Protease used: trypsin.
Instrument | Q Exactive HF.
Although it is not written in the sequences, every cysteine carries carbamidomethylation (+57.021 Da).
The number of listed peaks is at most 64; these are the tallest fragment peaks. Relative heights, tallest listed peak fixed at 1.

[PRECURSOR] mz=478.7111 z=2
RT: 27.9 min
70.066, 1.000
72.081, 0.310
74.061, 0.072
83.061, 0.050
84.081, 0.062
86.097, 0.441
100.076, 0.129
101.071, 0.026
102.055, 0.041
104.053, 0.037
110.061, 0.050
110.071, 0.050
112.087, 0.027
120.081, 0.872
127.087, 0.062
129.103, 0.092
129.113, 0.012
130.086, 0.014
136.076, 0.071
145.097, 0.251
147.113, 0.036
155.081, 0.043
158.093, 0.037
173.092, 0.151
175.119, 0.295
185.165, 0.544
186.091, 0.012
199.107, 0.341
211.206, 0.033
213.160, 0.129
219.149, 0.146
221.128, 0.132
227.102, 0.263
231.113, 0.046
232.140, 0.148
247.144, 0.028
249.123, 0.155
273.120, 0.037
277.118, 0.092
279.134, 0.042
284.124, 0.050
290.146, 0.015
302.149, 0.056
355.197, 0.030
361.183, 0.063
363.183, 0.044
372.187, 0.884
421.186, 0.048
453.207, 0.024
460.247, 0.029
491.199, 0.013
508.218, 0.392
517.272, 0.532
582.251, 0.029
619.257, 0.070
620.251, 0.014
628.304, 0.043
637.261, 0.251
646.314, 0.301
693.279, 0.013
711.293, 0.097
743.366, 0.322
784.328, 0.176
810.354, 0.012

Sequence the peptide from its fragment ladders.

Precursor neutral mass is 955.408 Da (m/z 478.7111, charge state 2+).

Starting from water plus a proton (19.018), the y series reads from the C-terminus:
y1 175.119: +156.101 = R
y2 290.146: +115.027 = D
y3 421.186: +131.040 = M
y4 508.218: +87.032 = S
y5 637.261: +129.043 = E
y6 784.328: +147.067 = F
What is left from the last y ion to MH+: 172.09 = possibly A + T (order not shown)

The steps fix [gap 172.09]FESMDR, where a mass stands for residues that they leave open.

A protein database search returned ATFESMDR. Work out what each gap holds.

172.09 = AT (calculated 172.085)
Total: 955.407 Da calculated, 955.408 Da from the precursor.

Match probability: 99%
Matched peaks: T immonium (74.06) | E immonium (102.06) | M immonium (104.05) | R-17 immonium (112.09) | F immonium (120.08) | R immonium (129.11) | a_2 (145.10) | b_2-18 (155.08) | y_1-17 (158.09) | b_2 (173.09) | y_1 (175.12) | y_2-17 (273.12) | y_2 (290.15) | b_3-18 (302.15) | y_3 (421.19) | y_4 (508.22) | y_5 (637.26) | y_6 (784.33)
Probable co-eluting peptide: LVPEGVEGR, charge 2, m/z 478.26; its peaks: b_2 (213.16) | y_2 (232.14) | y_3 (361.18) | y_5 (517.27) | y_6 (646.31) | y_7 (743.37)